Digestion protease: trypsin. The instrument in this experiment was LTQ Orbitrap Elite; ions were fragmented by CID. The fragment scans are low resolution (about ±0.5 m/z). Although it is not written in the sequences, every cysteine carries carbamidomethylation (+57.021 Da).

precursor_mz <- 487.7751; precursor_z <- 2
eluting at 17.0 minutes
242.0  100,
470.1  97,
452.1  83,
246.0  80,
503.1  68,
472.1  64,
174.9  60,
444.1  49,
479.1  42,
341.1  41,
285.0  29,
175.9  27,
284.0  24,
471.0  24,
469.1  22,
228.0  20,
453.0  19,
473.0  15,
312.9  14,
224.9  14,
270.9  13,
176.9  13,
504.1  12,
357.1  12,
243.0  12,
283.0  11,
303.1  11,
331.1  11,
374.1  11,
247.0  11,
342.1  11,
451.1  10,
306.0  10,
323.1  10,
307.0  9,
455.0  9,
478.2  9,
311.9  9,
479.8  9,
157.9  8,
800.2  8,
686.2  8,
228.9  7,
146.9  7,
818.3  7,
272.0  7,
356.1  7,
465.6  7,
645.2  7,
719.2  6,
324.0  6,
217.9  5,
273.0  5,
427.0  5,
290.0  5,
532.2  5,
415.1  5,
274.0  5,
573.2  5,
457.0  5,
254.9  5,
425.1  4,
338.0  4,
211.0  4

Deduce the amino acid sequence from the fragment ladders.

The neutral mass is 973.536 Da for the 2+ precursor at m/z 487.7751.

The y ions, taken from the C-terminus, build up from water plus a proton (19.018):
y1 174.9: +155.9 = R
y ion 503.1: +328.2 = a gap, not read here
y ion 719.2: +216.1 = tentatively D + T, or E + S, order unknown
y ion 818.3: +99.1 = V
Delta (MH+ - last y): 156.2 = R

b series, read from the N-terminus, beginning at a proton (1.007):
b ion 357.1: +356.1 = a gap, not read here
b ion 472.1: +115.0 = D
b ion 573.2: +101.1 = T
b ion 686.2: +113.0 = L/I
The last b ion falls 270.3 short of MH+ minus water, which corresponds to tentatively N + R, order unknown

From b 357.1, y 719.2 and the neutral mass: 100.7 = T
From b 686.2, y 174.9 and the neutral mass: 114.5 = N

The matching peptide is RVTDTLNR; 973.530 Da is its calculated mass. These steps cannot tell L from I.

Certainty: secure, 99%
Annotated peaks: 174.9 y1, 503.1 y4, 719.2 y6, 818.3 y7, 357.1 b3, 472.1 b4, 573.2 b5, 686.2 b6, 157.9 y1-NH3, 270.9 y2-H2O, 455.0 b4-NH3, 228.0 a2, 479.1 p-H2O 2+, 473.0 b4 isotope, 504.1 y4 isotope